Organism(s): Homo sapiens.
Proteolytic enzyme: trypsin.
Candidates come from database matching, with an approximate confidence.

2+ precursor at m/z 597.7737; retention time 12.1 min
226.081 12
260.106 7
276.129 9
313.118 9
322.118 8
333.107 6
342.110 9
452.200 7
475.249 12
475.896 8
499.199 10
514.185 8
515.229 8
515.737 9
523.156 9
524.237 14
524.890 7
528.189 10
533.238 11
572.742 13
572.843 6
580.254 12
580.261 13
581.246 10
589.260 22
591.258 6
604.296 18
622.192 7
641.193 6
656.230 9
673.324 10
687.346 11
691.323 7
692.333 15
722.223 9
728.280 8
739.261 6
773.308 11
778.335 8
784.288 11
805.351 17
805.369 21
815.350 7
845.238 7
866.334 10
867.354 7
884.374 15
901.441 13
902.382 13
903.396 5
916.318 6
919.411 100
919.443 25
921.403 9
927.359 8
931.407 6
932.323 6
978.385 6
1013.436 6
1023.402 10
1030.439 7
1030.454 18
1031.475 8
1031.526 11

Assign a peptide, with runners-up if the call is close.
FQNNSEDNVK
Confidence: 99%
Could also be: none

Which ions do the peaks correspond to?
475.249 = y4; 515.229 = y9-H2O 2+; 524.237 = y9 2+; 589.260 = prec-NH3 2+; 591.258 = b5; 604.296 = y5; 673.324 = y6-H2O; 691.323 = y6; 805.369 = y7; 902.382 = y8-NH3; 919.411 = y8; 932.323 = b8-NH3; 1030.439 = b9-H2O